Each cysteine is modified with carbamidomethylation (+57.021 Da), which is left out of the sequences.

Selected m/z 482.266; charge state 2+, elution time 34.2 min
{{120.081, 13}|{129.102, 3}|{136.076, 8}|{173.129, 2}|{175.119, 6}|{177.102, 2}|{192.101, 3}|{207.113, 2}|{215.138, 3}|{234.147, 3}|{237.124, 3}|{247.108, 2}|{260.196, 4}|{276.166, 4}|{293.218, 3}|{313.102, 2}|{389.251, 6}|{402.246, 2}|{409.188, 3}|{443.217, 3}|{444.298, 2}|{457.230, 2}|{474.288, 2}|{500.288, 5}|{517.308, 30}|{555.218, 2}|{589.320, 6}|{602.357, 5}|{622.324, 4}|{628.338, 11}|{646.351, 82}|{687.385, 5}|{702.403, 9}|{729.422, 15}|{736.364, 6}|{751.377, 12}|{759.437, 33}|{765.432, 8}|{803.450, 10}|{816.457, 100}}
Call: FGIEQLTR [99%]
Mods: none
Molecular formula: C43H70N12O13
Theoretical neutral mass: 962.5185 Da
Intensity explained: 69%
Cleavages seen: 7 of 7
Order not fixed by the main ion series: none
Peaks accounted for: 816.457 [y7] | 646.351 [y5] | 759.437 [y6] | 517.308 [y4] | 120.081 [immonium F] | 628.338 [y5-H2O] | 389.251 [y3] | 175.119 [y1] | 500.288 [y4-NH3] | 276.166 [y2] | 215.138 [internal LT] | 177.102 [a2]

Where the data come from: Species of origin: Chlamydomonas reinhardtii. The sample: material: cells, membrane-enriched pellet; treatment: control (UV-B blocked); time: 16 h; medium: High Salt Medium. The protease used was trypsin. Recorded on Q Exactive HF.